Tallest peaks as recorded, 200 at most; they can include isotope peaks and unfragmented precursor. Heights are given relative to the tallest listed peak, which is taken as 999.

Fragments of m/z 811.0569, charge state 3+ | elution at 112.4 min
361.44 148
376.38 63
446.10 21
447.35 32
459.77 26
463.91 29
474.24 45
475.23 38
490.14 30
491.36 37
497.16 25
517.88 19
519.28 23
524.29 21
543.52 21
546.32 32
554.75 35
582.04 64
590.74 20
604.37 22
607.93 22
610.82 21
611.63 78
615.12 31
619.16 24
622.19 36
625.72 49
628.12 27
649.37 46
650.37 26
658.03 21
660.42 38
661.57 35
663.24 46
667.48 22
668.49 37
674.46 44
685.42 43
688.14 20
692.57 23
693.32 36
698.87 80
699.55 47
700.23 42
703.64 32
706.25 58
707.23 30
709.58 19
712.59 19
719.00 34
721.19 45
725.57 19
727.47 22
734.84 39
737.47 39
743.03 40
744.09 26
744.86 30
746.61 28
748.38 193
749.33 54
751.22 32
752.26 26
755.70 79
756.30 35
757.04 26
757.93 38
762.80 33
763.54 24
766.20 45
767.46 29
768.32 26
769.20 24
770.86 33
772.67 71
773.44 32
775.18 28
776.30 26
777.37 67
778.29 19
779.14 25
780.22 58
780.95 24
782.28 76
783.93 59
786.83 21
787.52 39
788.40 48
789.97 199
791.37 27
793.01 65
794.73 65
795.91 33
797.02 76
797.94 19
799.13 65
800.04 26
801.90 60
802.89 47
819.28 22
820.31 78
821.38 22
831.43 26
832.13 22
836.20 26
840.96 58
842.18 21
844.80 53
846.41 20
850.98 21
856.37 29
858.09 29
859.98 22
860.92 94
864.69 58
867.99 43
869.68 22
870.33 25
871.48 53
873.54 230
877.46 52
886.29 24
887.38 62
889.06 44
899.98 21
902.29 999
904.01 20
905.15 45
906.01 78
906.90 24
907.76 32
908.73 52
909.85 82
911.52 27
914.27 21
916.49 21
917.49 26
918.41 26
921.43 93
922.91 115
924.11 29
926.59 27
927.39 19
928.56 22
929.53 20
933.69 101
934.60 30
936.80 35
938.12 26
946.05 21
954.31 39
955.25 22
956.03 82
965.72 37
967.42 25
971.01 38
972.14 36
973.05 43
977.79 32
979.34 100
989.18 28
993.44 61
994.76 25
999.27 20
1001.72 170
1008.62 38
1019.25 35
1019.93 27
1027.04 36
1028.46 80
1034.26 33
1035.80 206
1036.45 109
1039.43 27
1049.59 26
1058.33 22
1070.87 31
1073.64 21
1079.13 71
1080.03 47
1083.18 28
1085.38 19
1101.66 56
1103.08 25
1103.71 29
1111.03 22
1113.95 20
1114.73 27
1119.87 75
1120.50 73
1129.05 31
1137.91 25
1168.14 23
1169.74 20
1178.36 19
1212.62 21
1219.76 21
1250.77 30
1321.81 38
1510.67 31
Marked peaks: 361.44 (y3) | 1036.45 (b15^2) | 979.34 (b14^2 or a7) | 921.43 (y7) | 706.25 (b4) | 474.24 (y4) | 660.42 (y5) | 1510.67 (b11) | 707.23 (b4+i) | 619.16 (b3)
Rank 1: [TMT6plex]-NC[Carbamidomethyl]DSVTTQDFLTC[Carbamidomethyl]WLSVR (90%)
Error: -0.9 ppm
Explained intensity: 7%
Bond coverage: 6 of 17
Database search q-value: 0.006
Organism: Mus musculus
Neutral mass: 2430.149 Da
Order not shown by the fragments: N1-D3, V5-L11, T12-C13, S16-R18

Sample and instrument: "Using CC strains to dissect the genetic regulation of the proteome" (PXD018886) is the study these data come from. organism=Mus musculus. Liver lysed in urea/EPPS, reduced, alkylated, Lys-C/trypsin digested, TMT11plex labelled with pooled reference channel, basic pH reversed-phase fractionation (12 of 24 fractions), nanoLC on Accucore C18, Orbitrap Fusion Lumos SPS-MS3. The sample: material: liver; strain: Collaborative Cross inbred strains (mixed); mixed: 10 Collaborative Cross mice of both sexes plus pooled reference channel. Digestion protease: trypsin. Spectra from Orbitrap Fusion Lumos, fragmentation method CID. Fragment m/z values are accurate only to about 0.5.